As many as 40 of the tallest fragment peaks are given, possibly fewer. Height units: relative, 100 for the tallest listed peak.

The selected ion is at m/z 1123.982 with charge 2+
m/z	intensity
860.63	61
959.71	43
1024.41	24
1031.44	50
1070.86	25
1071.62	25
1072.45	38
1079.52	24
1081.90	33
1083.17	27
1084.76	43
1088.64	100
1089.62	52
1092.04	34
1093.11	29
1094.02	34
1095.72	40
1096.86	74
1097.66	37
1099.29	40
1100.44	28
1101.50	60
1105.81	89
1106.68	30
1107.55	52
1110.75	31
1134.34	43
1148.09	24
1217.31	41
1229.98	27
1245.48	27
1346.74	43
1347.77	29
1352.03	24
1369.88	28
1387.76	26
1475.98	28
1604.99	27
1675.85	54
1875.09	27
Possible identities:
1. AEGAGGEAEEEEEVDDTGVEPK (90%)
Modifications: none; Backbone bonds with an ion: 9 of 21; Species: Selaginella moellendorffii; Neutral mass: 2245.949 Da; Residues whose order the peaks leave open: A1-E2, G3-E7, D15-V19, E20-K22
Ions assigned:
860.63 y8
959.71 y9
1088.64 y10
1346.74 y12
1475.98 y13
1604.99 y14
1675.85 y15
1024.41 y20 2+
1387.76 b14
1875.09 b19
1079.52 y21-H2O 2+
1089.62 y10 iso1
1347.77 y12 iso1

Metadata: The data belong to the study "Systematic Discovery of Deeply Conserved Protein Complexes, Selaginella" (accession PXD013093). The material is from Selaginella moellendorffii. The sample: run type: fraction series; material: green tissue; extract: native protein extract, size exclusion chromatography; fraction: SEC fraction 20. Proteolysis: trypsin. Instrument of acquisition: Orbitrap Fusion Lumos. Fragment tolerance: 0.5 m/z.